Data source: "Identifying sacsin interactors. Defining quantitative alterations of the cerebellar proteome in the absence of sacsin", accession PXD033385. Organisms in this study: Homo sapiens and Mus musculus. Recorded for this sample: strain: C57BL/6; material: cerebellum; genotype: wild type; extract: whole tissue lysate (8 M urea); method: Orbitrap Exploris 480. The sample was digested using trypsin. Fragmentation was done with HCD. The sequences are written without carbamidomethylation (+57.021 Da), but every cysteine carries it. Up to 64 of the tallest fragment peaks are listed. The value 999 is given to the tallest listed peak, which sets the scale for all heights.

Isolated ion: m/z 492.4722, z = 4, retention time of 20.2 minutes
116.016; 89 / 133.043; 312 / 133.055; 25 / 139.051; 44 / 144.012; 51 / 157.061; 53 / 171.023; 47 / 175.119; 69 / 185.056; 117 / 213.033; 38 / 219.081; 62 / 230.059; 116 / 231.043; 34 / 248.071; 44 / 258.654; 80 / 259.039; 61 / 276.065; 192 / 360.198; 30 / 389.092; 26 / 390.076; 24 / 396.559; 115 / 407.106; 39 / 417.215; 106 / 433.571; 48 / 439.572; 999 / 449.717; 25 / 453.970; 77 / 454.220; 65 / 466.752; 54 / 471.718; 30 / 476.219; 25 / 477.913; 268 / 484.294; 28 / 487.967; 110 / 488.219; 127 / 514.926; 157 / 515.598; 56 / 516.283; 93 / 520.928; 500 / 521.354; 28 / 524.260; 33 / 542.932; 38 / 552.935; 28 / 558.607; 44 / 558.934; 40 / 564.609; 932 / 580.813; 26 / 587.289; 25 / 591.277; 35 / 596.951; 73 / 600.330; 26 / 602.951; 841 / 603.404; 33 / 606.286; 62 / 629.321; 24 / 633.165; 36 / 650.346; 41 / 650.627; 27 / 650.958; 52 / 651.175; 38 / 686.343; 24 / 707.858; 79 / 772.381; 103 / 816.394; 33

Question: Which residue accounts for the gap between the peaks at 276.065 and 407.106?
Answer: The separation is 131.041, consistent with methionine (M) at residue mass 131.040.

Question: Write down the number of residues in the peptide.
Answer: Residue count: 16.

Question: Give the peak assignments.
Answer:
175.119 y_1
360.198 y_3
258.654 y_4^2
417.215 y_7^2
466.752 y_8^2
516.283 y_9^2
396.559 y_10^3
439.572 y_11^3
477.913 y_12^3
520.928 y_13^3
564.609 y_14^3
602.951 y_15^3
276.065 b_2
407.106 b_3
651.175 b_5
816.394 y_7-17
650.346 y_11-17^2
707.858 y_12-17^2
772.381 y_13-17^2
389.092 b_3-18
633.165 b_5-18
133.043 a_1
248.071 a_2
487.967 precursor-18^4
488.219 precursor-17^4

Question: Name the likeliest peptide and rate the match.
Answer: CDMEDERVVSTERGQR (confidence 99%)

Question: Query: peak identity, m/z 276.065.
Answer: Ion: b_2. m/z: 276.065. Corresponds to the first 2 residues (CD), charge 1+.

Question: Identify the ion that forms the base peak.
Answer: The annotation at m/z 439.572 is y_11^3, which stands for the last 11 residues (ERVVSTERGQR), charge 3+.

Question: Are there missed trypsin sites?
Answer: Count: 2. Location: after R7 and R13.